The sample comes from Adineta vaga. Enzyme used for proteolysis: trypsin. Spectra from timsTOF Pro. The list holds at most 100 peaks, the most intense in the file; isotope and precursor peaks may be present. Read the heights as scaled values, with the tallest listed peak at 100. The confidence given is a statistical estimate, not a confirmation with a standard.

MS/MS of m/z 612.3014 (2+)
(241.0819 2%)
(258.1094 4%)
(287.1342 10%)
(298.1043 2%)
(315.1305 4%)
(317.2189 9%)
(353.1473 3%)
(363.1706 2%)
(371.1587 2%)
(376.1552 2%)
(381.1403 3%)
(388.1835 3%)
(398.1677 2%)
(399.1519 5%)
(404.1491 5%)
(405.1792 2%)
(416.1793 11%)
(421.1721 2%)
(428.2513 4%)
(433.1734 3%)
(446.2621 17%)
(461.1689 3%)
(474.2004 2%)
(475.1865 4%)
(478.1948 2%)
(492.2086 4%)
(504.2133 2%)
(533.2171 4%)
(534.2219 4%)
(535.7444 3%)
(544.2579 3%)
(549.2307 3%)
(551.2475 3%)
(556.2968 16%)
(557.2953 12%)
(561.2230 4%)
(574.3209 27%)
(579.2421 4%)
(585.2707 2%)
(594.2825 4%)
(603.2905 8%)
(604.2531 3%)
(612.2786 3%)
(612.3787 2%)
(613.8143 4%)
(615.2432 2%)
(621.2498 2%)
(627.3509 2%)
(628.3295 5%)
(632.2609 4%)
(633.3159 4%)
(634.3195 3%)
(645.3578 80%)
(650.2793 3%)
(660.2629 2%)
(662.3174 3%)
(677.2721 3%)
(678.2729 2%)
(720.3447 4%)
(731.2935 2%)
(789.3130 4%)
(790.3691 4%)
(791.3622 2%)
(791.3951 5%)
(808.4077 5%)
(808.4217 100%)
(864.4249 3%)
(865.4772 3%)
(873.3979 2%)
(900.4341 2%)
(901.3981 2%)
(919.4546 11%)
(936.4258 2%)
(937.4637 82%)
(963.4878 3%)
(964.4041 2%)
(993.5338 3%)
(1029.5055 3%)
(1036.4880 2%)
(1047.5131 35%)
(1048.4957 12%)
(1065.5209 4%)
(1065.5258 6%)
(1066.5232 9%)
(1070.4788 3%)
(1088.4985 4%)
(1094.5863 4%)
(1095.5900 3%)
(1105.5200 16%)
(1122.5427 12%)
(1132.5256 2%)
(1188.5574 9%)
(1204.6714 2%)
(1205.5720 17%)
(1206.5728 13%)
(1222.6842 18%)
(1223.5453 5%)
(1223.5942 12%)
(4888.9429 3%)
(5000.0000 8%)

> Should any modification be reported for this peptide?
No reportable modification.

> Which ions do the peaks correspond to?
317.2189 y(3)
446.2621 y(4)
574.3209 y(5)
645.3578 y(6)
808.4217 y(7)
937.4637 y(8)
1065.5209 y(9)
1122.5427 y(10)
287.1342 b(3)
416.1793 b(4)
579.2421 b(5)
650.2793 b(6)
964.4041 b(9)
428.2513 y(4)-H2O
627.3509 y(6)-H2O
628.3295 y(6)-NH3
791.3951 y(7)-NH3
919.4546 y(8)-H2O
1047.5131 y(9)-H2O
1048.4957 y(9)-NH3
1105.5200 y(10)-NH3
398.1677 b(4)-H2O
399.1519 b(4)-NH3
388.1835 a(4)
551.2475 a(5)
603.2905 precursor-H2O++
1223.5942 precursor
258.1094 QE internal
315.1305 GQE internal
421.1721 QEY internal
478.1948 GQEY internal
492.2086 QEYA internal

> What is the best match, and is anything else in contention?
{"TGQEYAQEGLK": "99%"}

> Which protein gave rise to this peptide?
Lea1-C (D4NWE1), residues 107 to 117.

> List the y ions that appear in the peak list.
y3, y4, y5, y6, y7, y8, y9 and y10.

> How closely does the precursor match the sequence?
The m/z calculates to 612.2988, so the error is +4.3 ppm.

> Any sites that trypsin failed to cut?
Missed cleavages: none.